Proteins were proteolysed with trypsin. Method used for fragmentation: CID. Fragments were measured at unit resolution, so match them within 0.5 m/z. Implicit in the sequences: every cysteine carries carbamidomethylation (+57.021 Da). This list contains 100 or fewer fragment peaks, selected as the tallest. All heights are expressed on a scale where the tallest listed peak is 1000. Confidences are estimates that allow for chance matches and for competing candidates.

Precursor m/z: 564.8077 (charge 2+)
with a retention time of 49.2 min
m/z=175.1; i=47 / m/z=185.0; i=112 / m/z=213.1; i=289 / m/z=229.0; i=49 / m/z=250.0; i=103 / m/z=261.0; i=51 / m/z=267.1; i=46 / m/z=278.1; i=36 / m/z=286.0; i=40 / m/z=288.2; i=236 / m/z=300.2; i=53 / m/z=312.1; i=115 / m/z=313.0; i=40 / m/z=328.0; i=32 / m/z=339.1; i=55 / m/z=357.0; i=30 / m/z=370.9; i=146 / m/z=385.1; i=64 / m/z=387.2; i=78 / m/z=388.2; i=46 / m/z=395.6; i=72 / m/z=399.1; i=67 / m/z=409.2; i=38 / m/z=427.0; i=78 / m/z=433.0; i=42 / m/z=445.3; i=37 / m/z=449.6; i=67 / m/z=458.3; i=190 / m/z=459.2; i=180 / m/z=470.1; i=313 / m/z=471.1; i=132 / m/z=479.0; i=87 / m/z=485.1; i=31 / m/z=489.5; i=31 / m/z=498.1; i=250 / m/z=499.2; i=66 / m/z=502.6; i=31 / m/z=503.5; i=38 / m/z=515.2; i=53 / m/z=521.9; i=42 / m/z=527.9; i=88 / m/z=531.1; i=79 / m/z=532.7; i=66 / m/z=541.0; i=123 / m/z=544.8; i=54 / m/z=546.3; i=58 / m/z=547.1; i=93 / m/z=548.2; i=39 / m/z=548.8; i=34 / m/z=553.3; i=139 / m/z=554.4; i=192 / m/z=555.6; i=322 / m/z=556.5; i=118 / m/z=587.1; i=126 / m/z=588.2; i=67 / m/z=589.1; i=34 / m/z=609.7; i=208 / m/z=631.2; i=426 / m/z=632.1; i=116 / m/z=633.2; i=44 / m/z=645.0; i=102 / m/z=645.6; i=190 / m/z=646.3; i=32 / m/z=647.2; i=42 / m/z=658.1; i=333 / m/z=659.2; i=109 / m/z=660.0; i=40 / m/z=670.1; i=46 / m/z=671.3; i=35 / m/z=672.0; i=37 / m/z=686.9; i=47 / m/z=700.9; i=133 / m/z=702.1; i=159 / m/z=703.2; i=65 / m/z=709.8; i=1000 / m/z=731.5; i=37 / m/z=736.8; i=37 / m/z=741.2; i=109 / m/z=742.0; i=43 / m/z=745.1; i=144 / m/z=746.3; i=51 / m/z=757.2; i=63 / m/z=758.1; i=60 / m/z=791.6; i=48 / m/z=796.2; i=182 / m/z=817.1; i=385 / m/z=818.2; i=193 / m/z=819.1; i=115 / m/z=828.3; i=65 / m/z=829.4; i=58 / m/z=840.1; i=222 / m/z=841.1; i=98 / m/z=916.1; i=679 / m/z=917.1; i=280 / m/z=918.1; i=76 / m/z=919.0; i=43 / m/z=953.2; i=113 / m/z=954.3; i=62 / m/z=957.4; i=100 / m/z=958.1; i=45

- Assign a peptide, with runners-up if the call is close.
  VLVDAPDMIR
Confidence: secure

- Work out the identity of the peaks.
  y8 916.1; y5 631.2; y7 817.1; parent-H2O++ 555.6; b2 213.1; y8 M+1 917.1; b5 498.1; y2 288.2; y7 M+1 818.2; y6 702.1; y5 M+1 632.1; b3 312.1; a2 185.0; b4 427.0; a4 399.1; b5 M+1 499.2; y6 M+1 703.2; y1 175.1

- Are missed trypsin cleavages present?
  Missed cleavages: none.

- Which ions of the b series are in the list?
  b2, b3, b4 and b5.

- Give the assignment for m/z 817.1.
  Identity of m/z 817.1: y7 - the last 7 residues (DAPDMIR), charge 1+.